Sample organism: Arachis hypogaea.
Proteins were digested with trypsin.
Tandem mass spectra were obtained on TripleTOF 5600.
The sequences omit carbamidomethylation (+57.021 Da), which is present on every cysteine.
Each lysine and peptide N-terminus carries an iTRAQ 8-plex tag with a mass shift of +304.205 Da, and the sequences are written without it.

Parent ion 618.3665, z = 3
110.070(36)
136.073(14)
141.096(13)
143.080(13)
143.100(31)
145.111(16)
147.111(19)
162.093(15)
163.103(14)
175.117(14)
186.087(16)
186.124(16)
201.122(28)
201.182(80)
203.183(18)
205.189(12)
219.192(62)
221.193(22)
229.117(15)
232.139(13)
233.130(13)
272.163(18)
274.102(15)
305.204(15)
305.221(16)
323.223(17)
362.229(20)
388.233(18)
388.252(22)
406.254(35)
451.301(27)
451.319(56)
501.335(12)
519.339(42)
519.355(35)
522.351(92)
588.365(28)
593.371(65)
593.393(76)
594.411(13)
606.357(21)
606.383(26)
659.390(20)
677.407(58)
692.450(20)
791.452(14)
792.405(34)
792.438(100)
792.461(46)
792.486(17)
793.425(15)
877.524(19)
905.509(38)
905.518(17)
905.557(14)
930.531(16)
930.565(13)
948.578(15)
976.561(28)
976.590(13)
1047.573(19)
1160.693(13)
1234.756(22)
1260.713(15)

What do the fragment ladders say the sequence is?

Neutral mass 1852.078 Da (precursor m/z 618.3665, 3+).

y series, C-terminal end first, starting from the mass of water plus a proton (19.018):
y1 451.319: +432.301 = K(+304.21)
y2 522.351: +71.032 = A
y3 593.393: +71.042 = A
y4 692.450: +99.057 = V
y6 877.524: +185.074 = maybe A + N, or G + Q; order not shown
y7 948.578: +71.054 = A
Beyond the last y ion, up to the whole peptide (MH+): 904.51 = a gap of unknown composition

The b ions, taken from the N-terminus, build up from a proton (1.007):
b1 406.254: +405.247 = T with the terminal +304.21
b2 519.339: +113.085 = L/I
b3 606.383: +87.044 = S
b4 677.407: +71.024 = A
b5 792.438: +115.031 = possibly D
b6 905.518: +113.080 = L/I
b7 976.561: +71.043 = A
b 1260.713: +284.152 = maybe Q + R; order not shown
Between the last b ion and the whole peptide (MH+ - H2O): 574.36 = a gap of unknown composition

Combined: TLSA<gap 115.031>LA<gap 185.074>VAAK. These steps give only the mass of each gap. I and L are not distinguished.

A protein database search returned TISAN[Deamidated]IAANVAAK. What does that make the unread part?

N[Deamidated] weighs 115.027, for the gap of 115.031.
AN weighs 185.080, for the gap of 185.074.
Total: 1852.088 Da calculated, 1852.078 Da from the precursor.

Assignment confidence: high
Assignments: internal SAN[Deamidated] 274.102; b1 406.254; y1 451.319; b2-H2O 501.335; b2 519.339; y2 522.351; b3-H2O 588.365; y3 593.393; b3 606.383; b4-H2O 659.390; b4 677.407; y4 692.450; b5 792.438; y6 877.524; b6 905.518; y7 948.578; b7 976.561; b8 1047.573; b10 1260.713